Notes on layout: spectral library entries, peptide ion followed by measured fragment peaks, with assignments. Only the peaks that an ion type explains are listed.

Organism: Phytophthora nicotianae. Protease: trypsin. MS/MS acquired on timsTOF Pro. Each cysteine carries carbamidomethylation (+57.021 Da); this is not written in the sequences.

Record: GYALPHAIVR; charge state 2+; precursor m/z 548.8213
292.129 ... 7% <b3>;
346.718 ... 2% <y6++>;
458.310 ... 8% <y4>;
595.368 ... 17% <y5>;
692.424 ... 100% <y6>;
710.366 ... 1% <b7>;
805.508 ... 19% <y7>;
823.446 ... 1% <b8>;
876.545 ... 15% <y8>;
1096.632 ... 25% <precursor>
Estimated probability: 99%